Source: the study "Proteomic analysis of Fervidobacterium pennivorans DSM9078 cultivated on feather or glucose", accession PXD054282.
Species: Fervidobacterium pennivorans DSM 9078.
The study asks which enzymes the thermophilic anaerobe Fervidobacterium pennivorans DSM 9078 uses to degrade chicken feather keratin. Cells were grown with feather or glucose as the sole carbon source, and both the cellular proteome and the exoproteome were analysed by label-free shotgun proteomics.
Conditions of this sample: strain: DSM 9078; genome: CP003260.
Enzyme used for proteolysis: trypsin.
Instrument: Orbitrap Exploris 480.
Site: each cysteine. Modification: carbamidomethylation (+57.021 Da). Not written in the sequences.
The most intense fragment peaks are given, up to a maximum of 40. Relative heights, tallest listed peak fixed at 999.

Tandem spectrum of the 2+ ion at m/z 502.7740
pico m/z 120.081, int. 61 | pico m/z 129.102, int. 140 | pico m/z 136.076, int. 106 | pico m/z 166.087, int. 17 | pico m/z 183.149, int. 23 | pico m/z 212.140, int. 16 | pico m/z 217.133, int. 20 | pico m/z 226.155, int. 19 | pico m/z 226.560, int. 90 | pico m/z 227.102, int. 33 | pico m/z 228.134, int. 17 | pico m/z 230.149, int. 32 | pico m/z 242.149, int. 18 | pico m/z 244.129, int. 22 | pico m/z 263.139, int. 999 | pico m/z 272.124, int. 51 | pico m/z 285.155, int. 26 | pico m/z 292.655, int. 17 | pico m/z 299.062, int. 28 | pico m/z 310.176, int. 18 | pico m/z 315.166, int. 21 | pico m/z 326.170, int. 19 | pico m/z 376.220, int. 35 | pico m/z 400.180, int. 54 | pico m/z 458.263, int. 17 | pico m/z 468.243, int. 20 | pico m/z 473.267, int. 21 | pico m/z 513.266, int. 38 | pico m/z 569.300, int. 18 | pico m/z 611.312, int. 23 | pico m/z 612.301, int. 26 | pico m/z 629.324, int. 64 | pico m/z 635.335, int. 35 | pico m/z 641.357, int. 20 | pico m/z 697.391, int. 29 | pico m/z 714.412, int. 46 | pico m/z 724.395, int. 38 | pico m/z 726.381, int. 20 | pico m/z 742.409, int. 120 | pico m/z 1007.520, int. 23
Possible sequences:
1. TKDGVQLPF 98%
Modifications: none
Theoretical neutral mass: 1003.5338 Da
Matched intensity: 69%
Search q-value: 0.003
Protein: ABC-type dipeptide transport system, periplasmic component (Ferpe_1837, H9UEE5)
Residues: 238-246
Protein's organism: Fervidobacterium pennivorans
Measured neutral mass: 1003.533 Da
Annotated peaks:
120.081: imm. F
166.087: y1
212.140: b2-H2O
228.134: int. VQ
230.149: b2
242.149: int. QL
244.129: int. KD
263.139: y2
272.124: int. DGV
285.155: int. GVQ
315.166: b6 2+
376.220: y3
400.180: int. DGVQ
611.312: b6-H2O
612.301: b6-NH3
629.324: b6
714.412: a7
724.395: b7-H2O
742.409: b7